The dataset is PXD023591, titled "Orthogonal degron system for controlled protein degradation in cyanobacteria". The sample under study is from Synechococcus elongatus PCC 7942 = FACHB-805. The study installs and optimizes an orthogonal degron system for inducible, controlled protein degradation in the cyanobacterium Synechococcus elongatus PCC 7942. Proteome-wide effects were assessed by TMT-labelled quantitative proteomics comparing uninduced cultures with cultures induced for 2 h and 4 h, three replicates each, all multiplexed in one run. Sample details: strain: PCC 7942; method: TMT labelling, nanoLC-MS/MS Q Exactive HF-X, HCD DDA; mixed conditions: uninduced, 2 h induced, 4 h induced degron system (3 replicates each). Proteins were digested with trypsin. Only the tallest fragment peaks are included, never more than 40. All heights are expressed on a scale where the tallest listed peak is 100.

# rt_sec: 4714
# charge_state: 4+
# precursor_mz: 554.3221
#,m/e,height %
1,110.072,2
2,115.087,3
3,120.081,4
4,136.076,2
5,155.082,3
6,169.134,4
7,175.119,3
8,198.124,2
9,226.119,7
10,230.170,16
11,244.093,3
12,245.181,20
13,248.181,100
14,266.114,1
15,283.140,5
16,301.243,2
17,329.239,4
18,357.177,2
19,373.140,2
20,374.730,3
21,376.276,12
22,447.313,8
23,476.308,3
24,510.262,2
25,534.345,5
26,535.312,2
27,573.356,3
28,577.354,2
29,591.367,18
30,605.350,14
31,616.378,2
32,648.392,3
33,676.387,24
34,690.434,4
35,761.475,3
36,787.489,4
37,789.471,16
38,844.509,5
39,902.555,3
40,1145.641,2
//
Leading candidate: (tmt)-VFEALIQDPQGPVGSAK(tmt)
ID confidence: very high
Mods: a TMT 6/10/11-plex tag on the N-terminus and a TMT 6/10/11-plex tag on K17
Chemical formula: C95[13C]8H166N22[15N]2O29
Calculated monoisotopic mass: 2213.2462 Da
Matched intensity: 55%
Bond coverage: 14 of 16
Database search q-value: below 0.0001
Order not shown by the fragments: Q7-D8, P9-Q10
Fragment ions: Imm-F 120.081; internal GP 155.082; internal PQ-CO 198.124; internal PQ 226.119; cleaved tag 230.170; internal QD 244.093; internal PQG 283.140; a1 301.243; b1 329.239; internal IQD 357.177; y1 376.276; y2 447.313; b2 476.308; y3 534.345; y9^2+ 535.312; y4-H2O 573.356; a3 577.354; y4 591.367; b3 605.350; a4 648.392; b4 676.387; y5 690.434; a5 761.475; y6 787.489; b5 789.471; y7 844.509; b6 902.555; b8 1145.641